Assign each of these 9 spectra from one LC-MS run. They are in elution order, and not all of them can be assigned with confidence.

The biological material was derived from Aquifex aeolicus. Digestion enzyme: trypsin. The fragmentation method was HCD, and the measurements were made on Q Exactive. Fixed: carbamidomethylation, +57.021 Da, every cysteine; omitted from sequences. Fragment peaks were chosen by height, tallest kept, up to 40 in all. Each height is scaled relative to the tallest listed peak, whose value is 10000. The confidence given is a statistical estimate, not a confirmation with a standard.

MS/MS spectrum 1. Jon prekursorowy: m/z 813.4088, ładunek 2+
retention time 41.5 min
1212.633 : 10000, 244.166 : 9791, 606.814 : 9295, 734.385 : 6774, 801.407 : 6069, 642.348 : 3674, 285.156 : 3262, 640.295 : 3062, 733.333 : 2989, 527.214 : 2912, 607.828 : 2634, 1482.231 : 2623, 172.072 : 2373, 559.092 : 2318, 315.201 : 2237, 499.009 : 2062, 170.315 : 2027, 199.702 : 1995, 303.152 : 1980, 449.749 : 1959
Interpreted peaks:
801.41: y(7)
1212.63: y(11)
606.81: y(11)^2+
172.07: b(2)
285.16: b(3)
Best candidate: GNIEPGEKPEETAVR
Conf.: 0.90
Precursor neutral mass: 1624.803 Da

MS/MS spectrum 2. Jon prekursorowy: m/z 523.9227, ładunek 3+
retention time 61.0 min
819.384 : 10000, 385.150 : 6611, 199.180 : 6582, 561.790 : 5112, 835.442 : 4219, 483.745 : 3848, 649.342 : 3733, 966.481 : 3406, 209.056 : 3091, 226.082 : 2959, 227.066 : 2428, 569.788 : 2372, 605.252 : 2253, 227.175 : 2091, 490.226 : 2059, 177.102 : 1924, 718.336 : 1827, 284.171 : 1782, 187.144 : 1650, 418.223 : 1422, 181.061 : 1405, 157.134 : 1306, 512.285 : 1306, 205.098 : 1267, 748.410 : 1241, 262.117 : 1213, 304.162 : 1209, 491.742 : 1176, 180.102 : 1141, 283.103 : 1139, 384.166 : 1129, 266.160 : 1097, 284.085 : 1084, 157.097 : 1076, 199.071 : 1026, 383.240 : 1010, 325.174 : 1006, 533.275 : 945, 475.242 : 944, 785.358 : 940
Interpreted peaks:
284.17: y(2)
383.24: y(3)
512.29: y(4)
649.34: y(5)
325.17: y(5)^2+
748.41: y(6)
835.44: y(7)
418.22: y(7)^2+
966.48: y(8)
483.75: y(8)^2+
533.28: y(9)^2+
561.79: y(10)^2+
266.16: y(2)-H2O
226.08: b(2)-H2O
227.07: b(2)-NH3
283.10: b(3)-H2O
284.09: b(3)-NH3
262.12: int. GFG
Best candidate: ENGFGVMSVHEVHK
Conf.: 0.99
Precursor neutral mass: 1568.746 Da
Probable second peptide in the scan: IITLDGEER/2 at m/z 523.28, with b(2) 227.18, y(2) 304.16, y(4) 490.23, y(5) 605.25, y(6) 718.34, y(7) 819.38

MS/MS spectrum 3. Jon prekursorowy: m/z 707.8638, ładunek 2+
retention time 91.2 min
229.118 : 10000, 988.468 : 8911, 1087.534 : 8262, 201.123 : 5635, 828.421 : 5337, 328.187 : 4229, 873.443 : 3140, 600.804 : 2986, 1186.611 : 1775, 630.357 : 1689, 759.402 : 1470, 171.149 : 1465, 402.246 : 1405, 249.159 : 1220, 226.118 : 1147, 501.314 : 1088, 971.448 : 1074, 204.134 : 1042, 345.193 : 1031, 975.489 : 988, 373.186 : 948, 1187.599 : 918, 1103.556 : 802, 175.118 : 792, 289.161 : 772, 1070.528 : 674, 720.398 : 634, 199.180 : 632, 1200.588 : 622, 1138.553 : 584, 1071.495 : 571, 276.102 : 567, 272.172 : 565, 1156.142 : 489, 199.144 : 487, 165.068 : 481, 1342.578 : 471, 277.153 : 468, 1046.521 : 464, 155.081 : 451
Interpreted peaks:
175.12: y(1)
289.16: y(2)
402.25: y(3)
501.31: y(4)
630.36: y(5)
759.40: y(6)
873.44: y(7)
988.47: y(8)
1087.53: y(9)
1186.61: y(10)
229.12: b(2)
328.19: b(3)
971.45: y(8)-NH3
201.12: a(2)
171.15: int. VV-CO
199.14: int. VV
Best candidate: DLVVDNEEVINR
Conf.: 0.99
Precursor neutral mass: 1413.713 Da

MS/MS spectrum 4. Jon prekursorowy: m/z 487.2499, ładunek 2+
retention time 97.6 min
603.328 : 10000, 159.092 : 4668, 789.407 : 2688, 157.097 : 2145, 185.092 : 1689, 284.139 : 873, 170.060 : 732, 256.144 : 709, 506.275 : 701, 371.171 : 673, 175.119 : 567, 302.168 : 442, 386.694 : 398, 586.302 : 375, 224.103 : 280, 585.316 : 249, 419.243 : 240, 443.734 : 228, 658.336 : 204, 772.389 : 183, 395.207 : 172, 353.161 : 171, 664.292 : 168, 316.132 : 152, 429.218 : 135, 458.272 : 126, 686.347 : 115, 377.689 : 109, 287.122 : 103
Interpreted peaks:
175.12: y(1)
419.24: y(3)
506.28: y(4)
603.33: y(5)
302.17: y(5)^2+
789.41: y(6)
395.21: y(6)^2+
443.73: y(7)^2+
185.09: b(2)
371.17: b(3)
585.32: y(5)-H2O
586.30: y(5)-NH3
386.69: y(6)-NH3^2+
353.16: b(3)-H2O
157.10: a(2)
256.14: int. PW-CO
284.14: int. PW
316.13: int. PSM
429.22: int. PSML
159.09: W immonium
Best candidate: SPWPSMLR
Conf.: 0.99
Precursor neutral mass: 972.485 Da

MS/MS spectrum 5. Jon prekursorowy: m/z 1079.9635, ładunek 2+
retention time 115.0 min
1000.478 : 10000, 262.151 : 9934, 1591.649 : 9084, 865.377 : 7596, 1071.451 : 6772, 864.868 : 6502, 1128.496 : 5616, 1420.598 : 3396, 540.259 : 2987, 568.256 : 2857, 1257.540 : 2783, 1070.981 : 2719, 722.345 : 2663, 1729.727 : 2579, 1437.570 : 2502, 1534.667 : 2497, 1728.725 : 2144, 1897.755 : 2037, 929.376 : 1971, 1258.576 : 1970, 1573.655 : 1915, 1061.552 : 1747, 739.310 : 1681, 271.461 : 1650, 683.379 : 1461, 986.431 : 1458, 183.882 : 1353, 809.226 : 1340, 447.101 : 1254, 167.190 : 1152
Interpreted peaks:
262.15: y(2)
722.35: y(6)
1128.50: y(10)
1257.54: y(11)
1420.60: y(12)
1534.67: y(13)
1591.65: y(14)
1728.73: y(15)
864.87: y(15)^2+
929.38: y(16)^2+
568.26: b(5)
739.31: b(7)
1437.57: b(13)
1897.76: b(17)
1573.66: y(14)-H2O
540.26: a(5)
1071.45: parent-NH3^2+
865.38: y(15)^2+ M+1
1729.73: y(15) M+1
Best candidate: GMIEHGNYEGAYDMLTDSR
Conf.: 0.99
Precursor neutral mass: 2157.912 Da

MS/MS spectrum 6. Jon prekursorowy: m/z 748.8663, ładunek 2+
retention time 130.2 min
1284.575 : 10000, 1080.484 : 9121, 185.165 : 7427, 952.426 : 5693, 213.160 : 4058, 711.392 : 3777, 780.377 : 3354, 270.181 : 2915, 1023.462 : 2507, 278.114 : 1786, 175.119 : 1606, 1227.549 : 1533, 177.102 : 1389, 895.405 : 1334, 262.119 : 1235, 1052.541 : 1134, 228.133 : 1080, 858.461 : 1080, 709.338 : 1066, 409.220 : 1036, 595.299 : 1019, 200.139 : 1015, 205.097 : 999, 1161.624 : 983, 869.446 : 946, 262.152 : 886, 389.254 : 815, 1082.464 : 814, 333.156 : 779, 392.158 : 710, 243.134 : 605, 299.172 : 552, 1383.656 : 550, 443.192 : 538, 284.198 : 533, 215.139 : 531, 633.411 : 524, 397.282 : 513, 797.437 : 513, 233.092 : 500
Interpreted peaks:
175.12: y(1)
262.15: y(2)
409.22: y(3)
595.30: y(4)
709.34: y(5)
780.38: y(6)
895.41: y(7)
952.43: y(8)
1023.46: y(9)
1080.48: y(10)
1227.55: y(11)
1284.58: y(12)
213.16: b(2)
270.18: b(3)
185.17: a(2)
177.10: int. GF-CO
205.10: int. GF
262.12: int. GFG
333.16: int. GFGA
Best candidate: IVGFGAGDANWFSR
Conf.: 0.99
Precursor neutral mass: 1495.718 Da
Probable second peptide in the scan: YNNILEQSEVGHFPPWVGR/3 at m/z 748.04, with b(2) 278.11, b(3) 392.16, y(6) 711.39, y(7) 858.46, y(9) 1052.54

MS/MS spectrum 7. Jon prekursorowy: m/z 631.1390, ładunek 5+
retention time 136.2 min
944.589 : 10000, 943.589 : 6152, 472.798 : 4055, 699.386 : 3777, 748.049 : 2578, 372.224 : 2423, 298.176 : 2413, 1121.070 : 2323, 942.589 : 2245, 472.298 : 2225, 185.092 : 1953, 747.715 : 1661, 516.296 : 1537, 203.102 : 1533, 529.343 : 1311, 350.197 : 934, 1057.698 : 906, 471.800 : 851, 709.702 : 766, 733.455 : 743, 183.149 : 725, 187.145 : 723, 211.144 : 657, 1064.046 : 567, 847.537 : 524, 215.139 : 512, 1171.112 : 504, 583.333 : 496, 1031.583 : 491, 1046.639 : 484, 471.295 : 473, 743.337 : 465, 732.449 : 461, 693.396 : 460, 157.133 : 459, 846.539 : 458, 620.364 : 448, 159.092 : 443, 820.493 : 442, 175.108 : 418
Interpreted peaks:
372.22: y(4)
471.30: y(5)
699.39: y(7)
350.20: y(7)^2+
583.33: b(10)^2+
1064.05: b(17)^2+
709.70: b(17)^3+
1121.07: b(18)^2+
747.72: b(18)^3+
159.09: W immonium
748.05: b(18)^3+ M+1
Best candidate: KIDDRPVIIDFWVDREENVLPMVPAGK
Conf.: 0.60
Precursor neutral mass: 3150.659 Da

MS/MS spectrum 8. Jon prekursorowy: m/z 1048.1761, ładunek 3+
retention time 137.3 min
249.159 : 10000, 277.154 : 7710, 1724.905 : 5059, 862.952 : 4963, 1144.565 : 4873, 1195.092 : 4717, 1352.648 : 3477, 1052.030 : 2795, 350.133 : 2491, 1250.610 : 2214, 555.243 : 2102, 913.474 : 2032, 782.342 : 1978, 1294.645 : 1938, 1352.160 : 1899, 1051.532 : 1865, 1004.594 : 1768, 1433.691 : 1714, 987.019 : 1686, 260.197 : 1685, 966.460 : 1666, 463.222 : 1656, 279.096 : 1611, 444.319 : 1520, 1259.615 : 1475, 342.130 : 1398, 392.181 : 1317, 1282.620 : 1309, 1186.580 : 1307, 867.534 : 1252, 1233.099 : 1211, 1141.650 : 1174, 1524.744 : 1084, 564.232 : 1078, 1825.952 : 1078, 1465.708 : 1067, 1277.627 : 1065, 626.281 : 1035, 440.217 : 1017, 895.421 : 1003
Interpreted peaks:
260.20: y(2)
444.32: y(4)
867.53: y(7)
1004.59: y(8)
1141.65: y(9)
1724.91: y(14)
862.95: y(14)^2+
1825.95: y(15)
913.47: y(15)^2+
987.02: y(16)^2+
1051.53: y(17)^2+
1144.57: y(19)^2+
1195.09: y(20)^2+
1294.65: y(22)^2+
1352.16: y(23)^2+
1433.69: y(24)^2+
277.15: b(2)
440.22: b(3)
555.24: b(4)
626.28: b(5)
1186.58: y(20)-NH3^2+
1250.61: y(21)-NH3^2+
249.16: a(2)
279.10: int. YD
342.13: int. PED
350.13: int. YDA
392.18: int. LYD
463.22: int. LYDA
1052.03: y(17)^2+ M+1
Best candidate: YLYDAQTGEEFTPEDLEHHYIFAIIK
Conf.: 0.99
Precursor neutral mass: 3141.506 Da

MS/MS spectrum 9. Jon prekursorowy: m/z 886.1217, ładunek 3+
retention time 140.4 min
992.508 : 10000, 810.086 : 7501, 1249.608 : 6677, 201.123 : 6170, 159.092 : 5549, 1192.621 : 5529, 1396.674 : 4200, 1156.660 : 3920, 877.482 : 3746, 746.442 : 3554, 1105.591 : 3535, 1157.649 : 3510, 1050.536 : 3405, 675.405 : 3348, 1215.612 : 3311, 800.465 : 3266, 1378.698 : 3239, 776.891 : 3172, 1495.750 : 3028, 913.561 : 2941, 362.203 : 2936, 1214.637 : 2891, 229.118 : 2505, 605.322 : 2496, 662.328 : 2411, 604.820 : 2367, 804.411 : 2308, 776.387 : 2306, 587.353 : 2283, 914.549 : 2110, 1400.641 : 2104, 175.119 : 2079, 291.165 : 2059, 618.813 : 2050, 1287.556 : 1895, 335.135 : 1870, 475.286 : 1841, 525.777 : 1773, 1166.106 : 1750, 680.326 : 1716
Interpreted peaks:
291.17: y(3)
362.20: y(4)
475.29: y(5)
675.41: y(7)
746.44: y(8)
877.48: y(9)
992.51: y(10)
1105.59: y(11)
1192.62: y(12)
1378.70: y(13)
1166.11: y(21)^2+
1214.64: y(22)^2+
810.09: y(22)^3+
229.12: b(2)
776.39: b(13)^2+
201.12: a(2)
680.33: int. PPELQD
159.09: W immonium
776.89: b(13)^2+ M+1
Best candidate: EVPPELQDKEIWSIDMASLLAGSK
Conf.: 0.99
Precursor neutral mass: 2655.343 Da